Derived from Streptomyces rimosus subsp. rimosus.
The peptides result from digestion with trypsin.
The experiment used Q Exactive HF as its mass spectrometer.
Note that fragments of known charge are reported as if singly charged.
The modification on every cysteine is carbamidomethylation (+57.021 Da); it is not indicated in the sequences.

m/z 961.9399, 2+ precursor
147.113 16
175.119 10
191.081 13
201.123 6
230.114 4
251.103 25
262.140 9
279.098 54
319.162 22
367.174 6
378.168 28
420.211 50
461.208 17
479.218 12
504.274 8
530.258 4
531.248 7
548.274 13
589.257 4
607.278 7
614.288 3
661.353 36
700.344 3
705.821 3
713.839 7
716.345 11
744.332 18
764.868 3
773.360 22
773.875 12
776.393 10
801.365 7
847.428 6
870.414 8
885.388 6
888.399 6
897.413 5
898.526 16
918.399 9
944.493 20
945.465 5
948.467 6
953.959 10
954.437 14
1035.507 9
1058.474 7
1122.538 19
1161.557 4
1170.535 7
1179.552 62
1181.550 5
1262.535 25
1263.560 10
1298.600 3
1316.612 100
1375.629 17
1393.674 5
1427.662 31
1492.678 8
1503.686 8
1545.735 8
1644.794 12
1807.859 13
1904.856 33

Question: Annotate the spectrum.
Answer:
- 147.113: y1
- 262.140: y2
- 319.162: y3
- 420.211: y4
- 548.274: y5
- 661.353: y6
- 776.393: y7
- 847.428: y8
- 948.467: y9
- 1035.507: y10
- 1122.538: y11
- 1179.552: y12
- 1316.612: y13
- 1545.735: y15
- 773.360: y15++
- 1644.794: y16
- 1807.859: y17
- 279.098: b2
- 378.168: b3
- 479.218: b4
- 607.278: b5
- 744.332: b6
- 801.365: b7
- 888.399: b8
- 1262.535: b12
- 1375.629: b13
- 1503.686: b14
- 530.258: y5-H2O
- 531.248: y5-NH3
- 1161.557: y12-H2O
- 1298.600: y13-H2O
- 1427.662: y14-NH3
- 713.839: y14-H2O++
- 461.208: b4-H2O
- 589.257: b5-H2O
- 1058.474: b10-H2O
- 251.103: a2
- 716.345: a6
- 201.123: VT internal
- 230.114: TQ internal
- 367.174: TQH internal

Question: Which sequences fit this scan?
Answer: DYVTQHGSSTADLQTGDK
Est. probability: 99%

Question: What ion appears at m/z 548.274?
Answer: At m/z 548.274 the ion is y5, which denotes the last 5 residues (QTGDK), charge 1+.

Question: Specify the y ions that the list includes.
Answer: y1, y2, y3, y4, y5, y6, y7, y8, y9, y10, y11, y12, y13, y15, y16 and y17.

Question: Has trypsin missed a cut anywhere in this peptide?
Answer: No.

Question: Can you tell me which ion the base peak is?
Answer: Assignment for m/z 1316.612: y13, i.e. the last 13 residues (HGSSTADLQTGDK), charge 1+.